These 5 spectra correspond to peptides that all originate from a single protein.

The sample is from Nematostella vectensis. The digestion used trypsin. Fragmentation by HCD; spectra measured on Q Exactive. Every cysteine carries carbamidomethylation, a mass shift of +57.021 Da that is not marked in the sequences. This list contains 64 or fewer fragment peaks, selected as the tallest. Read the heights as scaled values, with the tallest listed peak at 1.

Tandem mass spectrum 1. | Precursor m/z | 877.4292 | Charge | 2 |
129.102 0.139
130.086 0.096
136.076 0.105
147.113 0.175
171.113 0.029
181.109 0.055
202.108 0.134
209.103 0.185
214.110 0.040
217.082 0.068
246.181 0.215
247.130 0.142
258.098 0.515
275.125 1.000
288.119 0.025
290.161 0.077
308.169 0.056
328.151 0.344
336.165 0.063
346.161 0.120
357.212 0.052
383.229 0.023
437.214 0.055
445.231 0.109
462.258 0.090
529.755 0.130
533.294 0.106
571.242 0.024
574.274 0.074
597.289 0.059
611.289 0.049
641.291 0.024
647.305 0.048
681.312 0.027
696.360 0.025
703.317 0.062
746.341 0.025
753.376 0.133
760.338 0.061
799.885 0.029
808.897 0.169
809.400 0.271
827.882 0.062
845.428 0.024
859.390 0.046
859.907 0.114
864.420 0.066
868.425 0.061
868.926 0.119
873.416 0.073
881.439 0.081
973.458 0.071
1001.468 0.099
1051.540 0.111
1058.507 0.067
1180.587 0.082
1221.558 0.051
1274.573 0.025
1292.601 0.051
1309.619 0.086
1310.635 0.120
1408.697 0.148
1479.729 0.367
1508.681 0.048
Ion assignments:
| m/z | ion |
|---|---|
| 147.11 | y1 |
| 246.18 | y2 |
| 462.26 | y4 |
| 533.29 | y5 |
| 696.36 | y6 |
| 753.38 | y7 |
| 881.44 | y8 |
| 1051.54 | y10 |
| 1180.59 | y11 |
| 1309.62 | y12 |
| 1408.70 | y13 |
| 1479.73 | y14 |
| 808.90 | y15^2+ |
| 275.13 | b2 |
| 346.16 | b3 |
| 445.23 | b4 |
| 574.27 | b5 |
| 703.32 | b6 |
| 760.34 | b7 |
| 873.42 | b8 |
| 437.21 | b8^2+ |
| 1001.47 | b9 |
| 1058.51 | b10 |
| 529.76 | b10^2+ |
| 1221.56 | b11 |
| 611.29 | b11^2+ |
| 1292.60 | b12 |
| 1508.68 | b14 |
| 129.10 | y1-H2O |
| 130.09 | y1-NH3 |
| 357.21 | y3-H2O |
| 864.42 | y8-NH3 |
| 799.89 | y15-H2O^2+ |
| 328.15 | b3-H2O |
| 1274.57 | b12-H2O |
| 681.31 | b13-H2O^2+ |
| 746.34 | b14-NH3^2+ |
| 247.13 | a2 |
| 845.43 | a8 |
| 868.43 | precursor-H2O^2+ |
| 868.93 | precursor-NH3^2+ |
| 171.11 | internal AV |
| 181.11 | internal HA-CO |
| 209.10 | internal HA |
| 217.08 | internal SE |
| 288.12 | internal ASE |
| 136.08 | Imm-Y |
| 809.40 | y15^2+ M+1 |
Candidate peptides:
1. HHAVEEGIQGYASEVK - 0.99

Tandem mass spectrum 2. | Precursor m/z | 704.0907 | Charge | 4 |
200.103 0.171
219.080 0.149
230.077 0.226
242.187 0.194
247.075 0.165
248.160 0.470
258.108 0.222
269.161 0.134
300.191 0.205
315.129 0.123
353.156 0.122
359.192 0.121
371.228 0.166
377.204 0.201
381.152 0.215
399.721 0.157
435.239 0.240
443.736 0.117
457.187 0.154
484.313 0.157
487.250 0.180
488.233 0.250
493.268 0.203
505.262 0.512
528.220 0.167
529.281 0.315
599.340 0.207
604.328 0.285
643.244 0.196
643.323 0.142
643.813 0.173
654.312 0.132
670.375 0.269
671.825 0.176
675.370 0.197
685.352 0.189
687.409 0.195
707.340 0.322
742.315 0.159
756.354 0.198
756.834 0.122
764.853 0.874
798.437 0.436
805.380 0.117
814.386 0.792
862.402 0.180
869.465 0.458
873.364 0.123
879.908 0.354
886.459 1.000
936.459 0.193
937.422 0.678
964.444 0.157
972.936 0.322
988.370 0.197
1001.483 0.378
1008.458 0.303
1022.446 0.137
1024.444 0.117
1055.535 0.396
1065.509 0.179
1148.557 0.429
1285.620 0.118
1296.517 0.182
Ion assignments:
| m/z | ion |
|---|---|
| 248.16 | y2 |
| 377.20 | y3 |
| 505.26 | y4 |
| 604.33 | y5 |
| 675.37 | y6 |
| 886.46 | y8 |
| 443.74 | y8^2+ |
| 1001.48 | y9 |
| 1148.56 | y10 |
| 1285.62 | y11 |
| 671.83 | y12^2+ |
| 707.34 | y13^2+ |
| 764.85 | y14^2+ |
| 814.39 | y15^2+ |
| 879.91 | y16^2+ |
| 937.42 | y17^2+ |
| 972.94 | y18^2+ |
| 1008.46 | y19^2+ |
| 242.19 | b2 |
| 371.23 | b3 |
| 484.31 | b4 |
| 599.34 | b5 |
| 670.38 | b6 |
| 798.44 | b7 |
| 399.72 | b7^2+ |
| 869.47 | b8 |
| 435.24 | b8^2+ |
| 1055.54 | b10 |
| 643.32 | b12^2+ |
| 964.44 | b18^2+ |
| 359.19 | y3-H2O |
| 487.25 | y4-H2O |
| 488.23 | y4-NH3 |
| 805.38 | y15-H2O^2+ |
| 756.35 | b15-NH3^2+ |
| 200.10 | internal AQ |
| 219.08 | internal DM-CO |
| 247.08 | internal DM |
| 258.11 | internal QE |
| 315.13 | internal DAQ |
| 381.15 | internal DAGH |
Candidate peptides:
1. LKELDAQAADMVDAGHFDPNAVQETK - 0.99

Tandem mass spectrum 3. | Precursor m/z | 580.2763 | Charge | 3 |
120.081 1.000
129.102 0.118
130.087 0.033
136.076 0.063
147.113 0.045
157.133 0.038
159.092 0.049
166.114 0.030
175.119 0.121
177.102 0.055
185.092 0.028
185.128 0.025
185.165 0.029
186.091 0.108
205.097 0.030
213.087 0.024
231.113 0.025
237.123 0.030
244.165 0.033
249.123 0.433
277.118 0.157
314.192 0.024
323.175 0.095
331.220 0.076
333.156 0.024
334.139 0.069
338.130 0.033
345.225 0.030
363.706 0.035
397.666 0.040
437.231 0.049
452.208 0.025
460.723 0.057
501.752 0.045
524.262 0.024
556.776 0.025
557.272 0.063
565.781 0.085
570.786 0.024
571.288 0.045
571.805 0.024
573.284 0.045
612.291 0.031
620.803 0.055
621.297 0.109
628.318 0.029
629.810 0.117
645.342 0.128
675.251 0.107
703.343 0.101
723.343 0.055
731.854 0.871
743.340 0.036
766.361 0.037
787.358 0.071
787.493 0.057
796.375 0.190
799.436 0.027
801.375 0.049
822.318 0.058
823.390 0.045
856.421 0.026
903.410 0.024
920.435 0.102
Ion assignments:
| m/z | ion |
|---|---|
| 175.12 | y1 |
| 331.22 | y2 |
| 166.11 | y2^2+ |
| 645.34 | y5 |
| 323.18 | y5^2+ |
| 437.23 | y7^2+ |
| 501.75 | y8^2+ |
| 565.78 | y9^2+ |
| 629.81 | y10^2+ |
| 703.34 | y11^2+ |
| 731.85 | y12^2+ |
| 796.38 | y13^2+ |
| 277.12 | b2 |
| 334.14 | b3 |
| 314.19 | y2-NH3 |
| 628.32 | y5-NH3 |
| 743.34 | y6-NH3 |
| 856.42 | y7-NH3 |
| 556.78 | y9-H2O^2+ |
| 620.80 | y10-H2O^2+ |
| 621.30 | y10-NH3^2+ |
| 723.34 | y12-NH3^2+ |
| 249.12 | a2 |
| 177.10 | internal GF-CO |
| 205.10 | internal GF |
| 333.16 | internal GFQ |
| 120.08 | Imm-F |
Candidate peptides:
1. FEGFQQELDANERR - 0.99
Further peaks fit a co-eluting peptide: CDRNEFPGNQWYR (3+), giving y3 524.26, b5 675.25, y5 766.36, b6 822.32, y7 920.44

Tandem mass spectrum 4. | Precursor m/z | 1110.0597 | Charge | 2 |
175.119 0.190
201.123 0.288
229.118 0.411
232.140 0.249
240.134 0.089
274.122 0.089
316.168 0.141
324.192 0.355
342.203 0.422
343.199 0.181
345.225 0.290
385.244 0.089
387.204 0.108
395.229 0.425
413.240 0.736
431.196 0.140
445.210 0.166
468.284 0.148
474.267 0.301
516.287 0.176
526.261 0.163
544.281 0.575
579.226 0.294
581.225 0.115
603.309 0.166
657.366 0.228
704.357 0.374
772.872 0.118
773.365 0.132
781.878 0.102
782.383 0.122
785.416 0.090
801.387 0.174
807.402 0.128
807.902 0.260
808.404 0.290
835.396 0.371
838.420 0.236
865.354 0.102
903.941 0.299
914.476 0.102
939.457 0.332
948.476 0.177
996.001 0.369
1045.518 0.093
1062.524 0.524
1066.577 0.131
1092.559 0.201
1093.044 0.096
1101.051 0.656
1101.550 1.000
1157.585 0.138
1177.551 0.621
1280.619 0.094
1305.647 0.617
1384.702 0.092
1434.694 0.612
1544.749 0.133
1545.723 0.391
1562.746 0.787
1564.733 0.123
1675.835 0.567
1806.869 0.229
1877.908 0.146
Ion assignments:
| m/z | ion |
|---|---|
| 175.12 | y1 |
| 232.14 | y2 |
| 345.23 | y3 |
| 474.27 | y4 |
| 603.31 | y5 |
| 704.36 | y6 |
| 835.40 | y7 |
| 948.48 | y8 |
| 1062.52 | y9 |
| 1177.55 | y10 |
| 1305.65 | y11 |
| 1434.69 | y12 |
| 1562.75 | y13 |
| 781.88 | y13^2+ |
| 1675.84 | y14 |
| 838.42 | y14^2+ |
| 1806.87 | y15 |
| 903.94 | y15^2+ |
| 1877.91 | y16 |
| 939.46 | y16^2+ |
| 996.00 | y17^2+ |
| 229.12 | b2 |
| 342.20 | b3 |
| 413.24 | b4 |
| 544.28 | b5 |
| 657.37 | b6 |
| 785.42 | b7 |
| 1157.59 | b10 |
| 1384.70 | b12 |
| 1544.75 | y13-H2O |
| 1545.72 | y13-NH3 |
| 772.87 | y13-H2O^2+ |
| 773.37 | y13-NH3^2+ |
| 324.19 | b3-H2O |
| 395.23 | b4-H2O |
| 201.12 | a2 |
| 385.24 | a4 |
| 516.29 | a5 |
| 1101.05 | precursor-H2O^2+ |
| 1101.55 | precursor-NH3^2+ |
| 316.17 | internal LAM |
| 782.38 | y13^2+ M+1 |
Candidate peptides:
1. EVLAMIQEKDNLMTEELGR - 0.99

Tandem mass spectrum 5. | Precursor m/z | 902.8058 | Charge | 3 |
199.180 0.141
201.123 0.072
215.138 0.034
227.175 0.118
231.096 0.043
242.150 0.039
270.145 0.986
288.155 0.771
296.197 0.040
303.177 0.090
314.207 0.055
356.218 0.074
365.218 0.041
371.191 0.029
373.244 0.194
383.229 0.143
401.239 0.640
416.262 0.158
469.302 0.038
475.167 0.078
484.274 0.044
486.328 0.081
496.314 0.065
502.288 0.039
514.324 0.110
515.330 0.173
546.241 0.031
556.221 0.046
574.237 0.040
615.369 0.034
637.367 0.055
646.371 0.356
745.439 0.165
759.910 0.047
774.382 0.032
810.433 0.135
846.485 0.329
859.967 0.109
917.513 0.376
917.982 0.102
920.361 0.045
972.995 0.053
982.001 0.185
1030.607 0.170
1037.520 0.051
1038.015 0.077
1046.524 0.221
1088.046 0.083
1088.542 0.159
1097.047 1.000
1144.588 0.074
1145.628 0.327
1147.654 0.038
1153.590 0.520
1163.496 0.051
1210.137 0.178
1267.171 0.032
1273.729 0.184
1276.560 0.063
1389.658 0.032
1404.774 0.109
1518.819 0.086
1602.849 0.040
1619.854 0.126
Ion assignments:
| m/z | ion |
|---|---|
| 303.18 | y2 |
| 416.26 | y3 |
| 515.33 | y4 |
| 646.37 | y5 |
| 745.44 | y6 |
| 846.49 | y7 |
| 1030.61 | y9 |
| 1145.63 | y10 |
| 1273.73 | y11 |
| 637.37 | y11^2+ |
| 1404.77 | y12 |
| 1518.82 | y13 |
| 759.91 | y13^2+ |
| 1619.85 | y14 |
| 810.43 | y14^2+ |
| 859.97 | y15^2+ |
| 982.00 | y17^2+ |
| 1046.52 | y18^2+ |
| 1097.05 | y19^2+ |
| 1153.59 | y20^2+ |
| 1210.14 | y21^2+ |
| 288.16 | b3 |
| 401.24 | b4 |
| 514.32 | b5 |
| 615.37 | b6 |
| 1037.52 | y18-H2O^2+ |
| 1038.02 | y18-NH3^2+ |
| 1088.54 | y19-NH3^2+ |
| 1144.59 | y20-H2O^2+ |
| 270.15 | b3-H2O |
| 383.23 | b4-H2O |
| 496.31 | b5-H2O |
| 373.24 | a4 |
| 486.33 | a5 |
| 199.18 | internal LL-CO |
| 201.12 | internal SL |
| 215.14 | internal IT |
| 227.18 | internal LL |
| 231.10 | internal TE |
| 242.15 | internal LQ |
| 296.20 | internal SLL-H2O |
| 314.21 | internal SLL |
| 475.17 | internal TEED |
Candidate peptides:
1. SSLLITEEDVTNMKDLATVMVLQR - 0.99

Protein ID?
Spectrin beta chain (NEMVEDRAFT_v1g165235, A7S1C0).